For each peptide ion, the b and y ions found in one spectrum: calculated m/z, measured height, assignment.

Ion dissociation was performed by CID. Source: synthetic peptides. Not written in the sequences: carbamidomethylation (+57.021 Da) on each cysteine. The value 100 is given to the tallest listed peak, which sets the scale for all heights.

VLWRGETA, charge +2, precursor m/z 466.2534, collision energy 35
[
MZ: 191.103; y: 10; label: y2
MZ: 213.160; y: 30; label: b2
MZ: 360.177; y: 5; label: y6^2
MZ: 371.206; y: 2; label: b6^2
MZ: 377.167; y: 2; label: y4
MZ: 399.239; y: 18; label: b3
MZ: 416.719; y: 20; label: y7^2
MZ: 421.730; y: 38; label: b7^2
MZ: 533.268; y: 5; label: y5
MZ: 555.340; y: 9; label: b4
MZ: 612.362; y: 2; label: b5
MZ: 719.347; y: 100; label: y6
MZ: 741.404; y: 21; label: b6
MZ: 832.431; y: 6; label: y7
MZ: 842.452; y: 5; label: b7
]

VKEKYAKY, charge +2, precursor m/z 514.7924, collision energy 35
[
MZ: 182.081; y: 6; label: y1
MZ: 228.171; y: 14; label: b2
MZ: 310.176; y: 6; label: y2
MZ: 357.213; y: 8; label: b3
MZ: 360.208; y: 4; label: b6^2
MZ: 381.213; y: 7; label: y3
MZ: 424.255; y: 80; label: b7^2
MZ: 465.258; y: 31; label: y7^2
MZ: 485.308; y: 11; label: b4
MZ: 544.277; y: 8; label: y4
MZ: 672.372; y: 8; label: y5
MZ: 719.409; y: 11; label: b6
MZ: 801.414; y: 32; label: y6
MZ: 847.504; y: 8; label: b7
MZ: 929.509; y: 100; label: y7
]

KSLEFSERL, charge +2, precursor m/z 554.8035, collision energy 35
[
MZ: 216.134; y: 4; label: b2
MZ: 229.634; y: 3; label: b4^2
MZ: 288.203; y: 7; label: y2
MZ: 326.177; y: 4; label: y5^2
MZ: 329.218; y: 4; label: b3
MZ: 417.246; y: 5; label: y3
MZ: 458.261; y: 9; label: b4
MZ: 489.256; y: 57; label: b8^2
MZ: 490.756; y: 3; label: y8^2
MZ: 504.278; y: 21; label: y4
MZ: 605.329; y: 5; label: b5
MZ: 651.346; y: 51; label: y5
MZ: 692.361; y: 1; label: b6
MZ: 780.389; y: 38; label: y6
MZ: 821.404; y: 7; label: b7
MZ: 893.473; y: 50; label: y7
MZ: 977.505; y: 4; label: b8
MZ: 980.505; y: 100; label: y8
]

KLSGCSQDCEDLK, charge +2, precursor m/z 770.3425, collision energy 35
[
MZ: 242.186; y: 5; label: b2
MZ: 260.197; y: 28; label: y2
MZ: 329.218; y: 2; label: b3
MZ: 375.224; y: 6; label: y3
MZ: 390.166; y: 1; label: y6^2
MZ: 497.711; y: 2; label: y8^2
MZ: 504.266; y: 6; label: y4
MZ: 518.713; y: 1; label: b9^2
MZ: 546.270; y: 3; label: b5
MZ: 577.726; y: 1; label: y9^2
MZ: 583.234; y: 2; label: b10^2
MZ: 606.237; y: 7; label: y10^2
MZ: 633.302; y: 6; label: b6
MZ: 640.748; y: 7; label: b11^2
MZ: 649.753; y: 3; label: y11^2
MZ: 664.297; y: 59; label: y5
MZ: 697.290; y: 5; label: b12^2
MZ: 706.295; y: 29; label: y12^2
MZ: 761.361; y: 45; label: b7
MZ: 779.324; y: 10; label: y6
MZ: 876.388; y: 50; label: b8
MZ: 907.383; y: 5; label: y7
MZ: 994.415; y: 13; label: y8
MZ: 1036.419; y: 7; label: b9
MZ: 1154.445; y: 6; label: y9
MZ: 1165.461; y: 11; label: b10
MZ: 1211.467; y: 14; label: y10
MZ: 1280.488; y: 100; label: b11
MZ: 1298.499; y: 44; label: y11
MZ: 1393.572; y: 20; label: b12
MZ: 1411.583; y: 15; label: y12
]

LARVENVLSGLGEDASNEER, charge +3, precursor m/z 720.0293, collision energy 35
[
MZ: 217.106; y: 7; label: y3^2
MZ: 274.127; y: 3; label: y4^2
MZ: 285.174; y: 3; label: b5^2
MZ: 304.162; y: 11; label: y2
MZ: 317.643; y: 2; label: y5^2
MZ: 341.230; y: 4; label: b3
MZ: 342.195; y: 7; label: b6^2
MZ: 353.162; y: 1; label: y6^2
MZ: 391.730; y: 3; label: b7^2
MZ: 410.675; y: 3; label: y7^2
MZ: 433.204; y: 22; label: y3
MZ: 440.298; y: 13; label: b4
MZ: 448.272; y: 12; label: b8^2
MZ: 475.197; y: 4; label: y8^2
MZ: 491.788; y: 11; label: b9^2
MZ: 503.707; y: 18; label: y9^2
MZ: 520.298; y: 42; label: b10^2
MZ: 547.247; y: 51; label: y4
MZ: 560.249; y: 16; label: y10^2
MZ: 569.341; y: 15; label: b5
MZ: 576.840; y: 78; label: b11^2
MZ: 588.760; y: 16; label: y11^2
MZ: 605.351; y: 52; label: b12^2
MZ: 632.276; y: 13; label: y12^2
MZ: 634.279; y: 80; label: y5
MZ: 669.872; y: 41; label: b13^2
MZ: 683.383; y: 13; label: b6
MZ: 688.818; y: 19; label: y13^2
MZ: 705.316; y: 53; label: y6
MZ: 727.386; y: 8; label: b14^2
MZ: 738.352; y: 24; label: y14^2
MZ: 762.904; y: 87; label: b15^2
MZ: 782.452; y: 20; label: b7
MZ: 795.374; y: 3; label: y15^2
MZ: 806.420; y: 62; label: b16^2
MZ: 820.343; y: 62; label: y7
MZ: 859.895; y: 5; label: y16^2
MZ: 863.442; y: 26; label: b17^2
MZ: 895.536; y: 19; label: b8
MZ: 909.429; y: 12; label: y17^2
MZ: 927.963; y: 34; label: b18^2
MZ: 949.386; y: 55; label: y8
MZ: 982.568; y: 15; label: b9
MZ: 987.480; y: 6; label: y18^2
MZ: 992.485; y: 31; label: b19^2
MZ: 1006.407; y: 100; label: y9
MZ: 1022.998; y: 5; label: y19^2
MZ: 1039.589; y: 30; label: b10
MZ: 1119.491; y: 3; label: y10
MZ: 1152.674; y: 14; label: b11
MZ: 1176.513; y: 6; label: y11
MZ: 1209.695; y: 5; label: b12
MZ: 1263.545; y: 6; label: y12
MZ: 1338.738; y: 2; label: b13
MZ: 1376.629; y: 2; label: y13
]

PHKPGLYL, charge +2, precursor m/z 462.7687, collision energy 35
[
MZ: 235.119; y: 51; label: b2
MZ: 295.165; y: 13; label: y2
MZ: 315.690; y: 2; label: b6^2
MZ: 345.713; y: 2; label: y6^2
MZ: 363.214; y: 9; label: b3
MZ: 397.221; y: 66; label: b7^2
MZ: 414.242; y: 100; label: y7^2
MZ: 562.324; y: 24; label: y5
MZ: 630.372; y: 14; label: b6
MZ: 690.419; y: 52; label: y6
MZ: 793.436; y: 3; label: b7
MZ: 827.477; y: 12; label: y7
]

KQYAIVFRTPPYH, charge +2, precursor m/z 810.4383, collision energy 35
[
MZ: 257.161; y: 3; label: b2
MZ: 319.140; y: 3; label: y2
MZ: 385.701; y: 7; label: y6^2
MZ: 416.193; y: 12; label: y3
MZ: 420.224; y: 4; label: b3
MZ: 425.745; y: 2; label: b7^2
MZ: 459.235; y: 5; label: y7^2
MZ: 491.261; y: 13; label: b4
MZ: 503.795; y: 3; label: b8^2
MZ: 508.769; y: 4; label: y8^2
MZ: 513.246; y: 82; label: y4
MZ: 554.319; y: 3; label: b9^2
MZ: 565.311; y: 3; label: y9^2
MZ: 600.830; y: 2; label: y10^2
MZ: 602.846; y: 3; label: b10^2
MZ: 604.345; y: 27; label: b5
MZ: 614.293; y: 41; label: y5
MZ: 651.372; y: 6; label: b11^2
MZ: 682.362; y: 20; label: y11^2
MZ: 703.414; y: 39; label: b6
MZ: 732.904; y: 68; label: b12^2
MZ: 746.391; y: 94; label: y12^2
MZ: 770.394; y: 53; label: y6
MZ: 850.482; y: 21; label: b7
MZ: 917.463; y: 84; label: y7
MZ: 1006.583; y: 57; label: b8
MZ: 1016.531; y: 100; label: y8
MZ: 1107.631; y: 83; label: b9
MZ: 1129.615; y: 57; label: y9
MZ: 1200.652; y: 36; label: y10
MZ: 1204.684; y: 3; label: b10
MZ: 1301.736; y: 3; label: b11
MZ: 1363.716; y: 47; label: y11
MZ: 1464.800; y: 63; label: b12
MZ: 1491.774; y: 8; label: y12
]

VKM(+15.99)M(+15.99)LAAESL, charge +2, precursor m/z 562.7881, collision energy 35
[
MZ: 219.134; y: 29; label: y2
MZ: 228.171; y: 3; label: b2
MZ: 348.177; y: 10; label: y3
MZ: 375.206; y: 2; label: b3
MZ: 389.204; y: 4; label: b7^2
MZ: 419.214; y: 13; label: y4
MZ: 453.725; y: 11; label: b8^2
MZ: 490.251; y: 15; label: y5
MZ: 497.241; y: 100; label: b9^2
MZ: 513.254; y: 4; label: y9^2
MZ: 522.241; y: 16; label: b4
MZ: 603.335; y: 5; label: y6
MZ: 635.326; y: 24; label: b5
MZ: 706.363; y: 46; label: b6
MZ: 750.370; y: 2; label: y7
MZ: 777.400; y: 42; label: b7
MZ: 897.406; y: 11; label: y8
MZ: 906.442; y: 64; label: b8
MZ: 993.474; y: 7; label: b9
]

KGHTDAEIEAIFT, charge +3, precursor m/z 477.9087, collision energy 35
[
MZ: 267.134; y: 13; label: y2
MZ: 270.132; y: 4; label: b5^2
MZ: 305.651; y: 5; label: b6^2
MZ: 323.183; y: 2; label: b3
MZ: 370.172; y: 17; label: b7^2
MZ: 426.714; y: 21; label: b8^2
MZ: 491.235; y: 6; label: b9^2
MZ: 526.754; y: 27; label: b10^2
MZ: 539.257; y: 2; label: b5
MZ: 583.296; y: 53; label: b11^2
MZ: 610.294; y: 1; label: b6
MZ: 656.830; y: 100; label: b12^2
MZ: 739.337; y: 6; label: b7
MZ: 1052.501; y: 2; label: b10
]

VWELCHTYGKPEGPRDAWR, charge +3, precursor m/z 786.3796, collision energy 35
[
MZ: 274.135; y: 1; label: y4^2
MZ: 286.155; y: 10; label: b2
MZ: 361.198; y: 1; label: y2
MZ: 400.712; y: 1; label: y6^2
MZ: 415.198; y: 12; label: b3
MZ: 429.222; y: 41; label: y7^2
MZ: 432.235; y: 22; label: y3
MZ: 493.744; y: 3; label: y8^2
MZ: 528.282; y: 6; label: b4
MZ: 542.270; y: 36; label: y9^2
MZ: 545.245; y: 5; label: b8^2
MZ: 547.262; y: 4; label: y4
MZ: 573.755; y: 3; label: b9^2
MZ: 606.318; y: 12; label: y10^2
MZ: 634.828; y: 29; label: y11^2
MZ: 686.329; y: 12; label: b11^2
MZ: 688.312; y: 8; label: b5
MZ: 703.363; y: 9; label: y5
MZ: 716.360; y: 46; label: y12^2
MZ: 750.851; y: 33; label: b12^2
MZ: 766.884; y: 79; label: y13^2
MZ: 779.361; y: 4; label: b13^2
MZ: 800.416; y: 3; label: y6
MZ: 825.371; y: 12; label: b6
MZ: 827.888; y: 6; label: b14^2
MZ: 835.413; y: 92; label: y14^2
MZ: 857.438; y: 8; label: y7
MZ: 905.938; y: 9; label: b15^2
MZ: 915.429; y: 100; label: y15^2
MZ: 926.419; y: 12; label: b7
MZ: 963.452; y: 35; label: b16^2
MZ: 971.971; y: 72; label: y16^2
MZ: 986.480; y: 4; label: y8
MZ: 998.970; y: 5; label: b17^2
MZ: 1036.492; y: 92; label: y17^2
MZ: 1083.533; y: 6; label: y9
MZ: 1089.482; y: 6; label: b8
MZ: 1092.010; y: 10; label: b18^2
MZ: 1129.532; y: 9; label: y18^2
MZ: 1146.504; y: 4; label: b9
MZ: 1274.599; y: 8; label: b10
MZ: 1500.694; y: 6; label: b12
]

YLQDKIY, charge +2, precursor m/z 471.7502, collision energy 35
[
MZ: 182.081; y: 31; label: y1
MZ: 277.155; y: 38; label: b2
MZ: 295.165; y: 4; label: y2
MZ: 324.671; y: 3; label: b5^2
MZ: 333.676; y: 5; label: y5^2
MZ: 381.213; y: 4; label: b6^2
MZ: 390.219; y: 4; label: y6^2
MZ: 405.213; y: 9; label: b3
MZ: 423.260; y: 3; label: y3
MZ: 520.240; y: 3; label: b4
MZ: 538.287; y: 22; label: y4
MZ: 648.335; y: 20; label: b5
MZ: 666.346; y: 100; label: y5
MZ: 761.419; y: 64; label: b6
MZ: 779.430; y: 5; label: y6
]

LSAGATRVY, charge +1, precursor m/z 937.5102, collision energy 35
[
MZ: 400.219; y: 3; label: b5
MZ: 437.251; y: 3; label: y3
MZ: 501.267; y: 3; label: b6
MZ: 538.298; y: 4; label: y4
MZ: 609.336; y: 6; label: y5
MZ: 657.368; y: 100; label: b7
MZ: 666.357; y: 8; label: y6
MZ: 737.394; y: 11; label: y7
MZ: 756.436; y: 50; label: b8
MZ: 824.426; y: 4; label: y8
]

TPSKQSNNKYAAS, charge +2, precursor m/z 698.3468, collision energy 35
[
MZ: 199.108; y: 1; label: b2
MZ: 414.235; y: 3; label: b4
MZ: 539.282; y: 7; label: y5
MZ: 542.293; y: 8; label: b5
MZ: 555.781; y: 4; label: y10^2
MZ: 574.788; y: 24; label: b10^2
MZ: 599.297; y: 6; label: y11^2
MZ: 610.307; y: 26; label: b11^2
MZ: 629.325; y: 3; label: b6
MZ: 645.826; y: 100; label: b12^2
MZ: 647.823; y: 7; label: y12^2
MZ: 743.368; y: 2; label: b7
MZ: 767.368; y: 1; label: y7
MZ: 854.400; y: 7; label: y8
MZ: 857.411; y: 4; label: b8
MZ: 982.459; y: 3; label: y9
MZ: 985.506; y: 11; label: b9
MZ: 1110.554; y: 1; label: y10
MZ: 1219.607; y: 1; label: b11
]

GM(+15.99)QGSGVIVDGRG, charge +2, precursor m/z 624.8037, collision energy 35
[
MZ: 205.064; y: 8; label: b2
MZ: 289.162; y: 38; label: y3
MZ: 308.674; y: 3; label: y6^2
MZ: 333.123; y: 11; label: b3
MZ: 386.719; y: 1; label: y8^2
MZ: 390.144; y: 5; label: b4
MZ: 404.189; y: 82; label: y4
MZ: 458.746; y: 6; label: y10^2
MZ: 477.176; y: 13; label: b5
MZ: 503.257; y: 95; label: y5
MZ: 522.775; y: 33; label: y11^2
MZ: 534.198; y: 13; label: b6
MZ: 587.288; y: 29; label: b12^2
MZ: 596.293; y: 6; label: y12^2
MZ: 616.341; y: 100; label: y6
MZ: 633.266; y: 4; label: b7
MZ: 715.410; y: 13; label: y7
MZ: 746.350; y: 44; label: b8
MZ: 772.431; y: 47; label: y8
MZ: 845.419; y: 52; label: b9
MZ: 859.463; y: 19; label: y9
MZ: 916.485; y: 43; label: y10
MZ: 960.445; y: 23; label: b10
MZ: 1017.467; y: 1; label: b11
MZ: 1044.543; y: 33; label: y11
]